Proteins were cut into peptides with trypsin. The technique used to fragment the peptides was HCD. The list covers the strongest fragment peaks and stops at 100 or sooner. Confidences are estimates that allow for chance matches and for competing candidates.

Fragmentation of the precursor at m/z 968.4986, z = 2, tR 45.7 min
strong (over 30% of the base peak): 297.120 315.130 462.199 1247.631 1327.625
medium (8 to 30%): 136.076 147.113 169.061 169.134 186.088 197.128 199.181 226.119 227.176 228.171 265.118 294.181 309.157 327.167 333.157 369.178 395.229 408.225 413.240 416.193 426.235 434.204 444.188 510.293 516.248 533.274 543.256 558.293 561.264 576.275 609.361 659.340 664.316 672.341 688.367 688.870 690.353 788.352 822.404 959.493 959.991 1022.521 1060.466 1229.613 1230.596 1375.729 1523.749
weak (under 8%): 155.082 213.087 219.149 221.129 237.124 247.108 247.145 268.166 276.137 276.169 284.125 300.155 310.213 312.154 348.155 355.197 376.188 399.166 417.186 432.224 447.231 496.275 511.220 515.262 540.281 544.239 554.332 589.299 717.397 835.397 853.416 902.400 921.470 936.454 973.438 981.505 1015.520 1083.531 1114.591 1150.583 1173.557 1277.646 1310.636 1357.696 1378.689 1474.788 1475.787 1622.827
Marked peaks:
147.11	y1 +K
294.18	y2 +F
395.23	y3 +T
558.29	y4 +Y
659.34	y5 +T
822.40	y6 +Y
921.47	y7 +V
1022.52	y8 +T
1150.58	y9 +Q
1247.63	y10 +P
1375.73	y11 +K
688.37	y11²⁺
1474.79	y12 +V
315.13	b3 +EGQ
462.20	b4 +F
561.26	b5 +V
1015.52	b9
1114.59	b10 +V
1277.65	b11 +Y
1378.69	b12 +T
276.17	y2-H2O
540.28	y4-H2O
1229.61	y10-H2O
1230.60	y10-NH3
169.06	b2-H2O
297.12	b3-H2O
444.19	b4-H2O
543.26	b5-H2O
544.24	b5-NH3
672.34	b6-NH3
1523.75	b13-H2O
434.20	a4
533.27	a5
959.49	prec-H2O²⁺
959.99	prec-NH3²⁺
186.09	int. GQ
219.15	int. FV-CO
226.12	int. PQ
228.17	int. VK
237.12	int. YT-CO
247.11	int. YT-H2O
247.15	int. FV
265.12	int. YT
276.14	int. QF
309.16	int. PQT-H2O
327.17	int. PQT
333.16	int. GQF
426.24	int. PQTV
432.22	int. GQFV
589.30	int. PQTVY
136.08	imm. Y
688.87	y11²⁺ 13C
1475.79	y12 13C
Match: EGQFVKPQTVYTYTFK (confidence 0.99)
Mods: none; Calculated mass: 1934.9778 Da; Mass error: +2.5 ppm; Explained intensity: 63%; Cleavages seen: 13 of 15; Neutral mass: 1934.983 Da